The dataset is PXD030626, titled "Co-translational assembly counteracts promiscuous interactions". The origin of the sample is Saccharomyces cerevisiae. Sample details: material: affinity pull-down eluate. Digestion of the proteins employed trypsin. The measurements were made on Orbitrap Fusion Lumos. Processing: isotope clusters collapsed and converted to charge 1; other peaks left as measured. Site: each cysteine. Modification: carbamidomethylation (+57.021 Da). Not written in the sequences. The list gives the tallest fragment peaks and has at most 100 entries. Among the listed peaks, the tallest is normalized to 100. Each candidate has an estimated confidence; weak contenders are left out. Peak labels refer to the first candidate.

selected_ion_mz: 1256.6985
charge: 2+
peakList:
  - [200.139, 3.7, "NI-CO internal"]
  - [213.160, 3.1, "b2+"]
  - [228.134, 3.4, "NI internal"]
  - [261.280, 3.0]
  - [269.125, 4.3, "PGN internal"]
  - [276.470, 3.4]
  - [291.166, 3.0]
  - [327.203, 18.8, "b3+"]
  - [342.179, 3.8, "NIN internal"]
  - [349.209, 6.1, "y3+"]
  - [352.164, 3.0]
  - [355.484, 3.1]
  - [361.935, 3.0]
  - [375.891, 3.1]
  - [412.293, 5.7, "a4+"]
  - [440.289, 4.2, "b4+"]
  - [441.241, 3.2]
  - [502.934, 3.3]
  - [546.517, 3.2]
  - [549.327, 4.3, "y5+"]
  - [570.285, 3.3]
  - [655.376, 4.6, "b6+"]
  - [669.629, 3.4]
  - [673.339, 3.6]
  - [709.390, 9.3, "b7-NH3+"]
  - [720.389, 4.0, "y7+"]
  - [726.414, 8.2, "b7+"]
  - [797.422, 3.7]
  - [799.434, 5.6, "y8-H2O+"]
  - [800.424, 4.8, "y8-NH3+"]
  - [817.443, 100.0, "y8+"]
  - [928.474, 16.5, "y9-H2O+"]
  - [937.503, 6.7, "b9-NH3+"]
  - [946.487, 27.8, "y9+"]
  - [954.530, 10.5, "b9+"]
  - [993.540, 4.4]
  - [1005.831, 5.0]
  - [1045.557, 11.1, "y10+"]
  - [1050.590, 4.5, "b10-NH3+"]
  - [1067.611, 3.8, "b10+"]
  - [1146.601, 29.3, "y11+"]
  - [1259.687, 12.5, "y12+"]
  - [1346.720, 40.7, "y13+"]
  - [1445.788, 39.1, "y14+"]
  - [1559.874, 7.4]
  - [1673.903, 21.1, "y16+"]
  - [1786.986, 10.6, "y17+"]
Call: IVNINTALDIVSLTVEPGNTVTTK
Confidence: 99%
PTMs: none | Elemental formula: C110H190N28O38 | Monoisotopic mass: 2511.3796 Da | Error: +1.1 ppm | Cleavages seen: 17 of 23 | From protein: Intracellular protein transport protein USO1 (USO1, P25386) | Measured neutral mass: 2511.382 Da